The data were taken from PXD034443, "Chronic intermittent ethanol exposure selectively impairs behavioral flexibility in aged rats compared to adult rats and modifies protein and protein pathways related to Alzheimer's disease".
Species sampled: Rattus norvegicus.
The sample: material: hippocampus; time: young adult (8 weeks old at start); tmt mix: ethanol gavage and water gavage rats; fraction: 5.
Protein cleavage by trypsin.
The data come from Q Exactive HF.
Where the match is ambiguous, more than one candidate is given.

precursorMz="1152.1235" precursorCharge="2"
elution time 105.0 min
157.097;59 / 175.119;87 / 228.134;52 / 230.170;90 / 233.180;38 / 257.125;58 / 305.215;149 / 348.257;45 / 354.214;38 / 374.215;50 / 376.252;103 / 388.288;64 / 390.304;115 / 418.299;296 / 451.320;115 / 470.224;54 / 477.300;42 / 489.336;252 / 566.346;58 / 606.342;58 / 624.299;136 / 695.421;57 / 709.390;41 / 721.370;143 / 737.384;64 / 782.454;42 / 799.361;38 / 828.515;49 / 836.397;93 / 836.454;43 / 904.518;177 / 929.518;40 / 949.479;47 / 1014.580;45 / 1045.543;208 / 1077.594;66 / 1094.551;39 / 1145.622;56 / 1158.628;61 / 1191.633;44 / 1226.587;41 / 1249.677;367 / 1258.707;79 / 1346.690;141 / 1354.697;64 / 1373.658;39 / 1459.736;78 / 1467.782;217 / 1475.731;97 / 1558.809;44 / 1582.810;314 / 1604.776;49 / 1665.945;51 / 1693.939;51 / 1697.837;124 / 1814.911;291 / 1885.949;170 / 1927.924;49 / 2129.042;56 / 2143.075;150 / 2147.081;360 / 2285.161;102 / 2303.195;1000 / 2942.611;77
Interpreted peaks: 418.299 (b1), 1814.911 (y16), 489.336 (b2), 1045.543 (y9), 1885.949 (y17), 305.215 (cleaved tag), 1346.690 (y12), 390.304 (a1), 1475.731 (y13), 175.119 (y1), 1258.707 (b9), 1158.628 (y10), 1145.622 (b8), 374.215 (y3), 1604.776 (y14), 828.515 (b5), 1014.580 (b7)
Rank 1: [TMTpro]-IAPLEEGMLPFNLAEAQR
Posterior probability: 99%
PTMs: a TMTpro tag on the N-terminus | Formula: C97[13C]7H168N24[15N]2O30S | Calculated mass: 2302.2316 Da | Explained intensity: 30% | Bonds covered: 10 of 17 | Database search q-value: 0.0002 | Protein's organism: Rattus norvegicus | Measured neutral mass: 2302.232 Da | Residues the ladder does not order: P3-L4, P10-E15, A16-Q17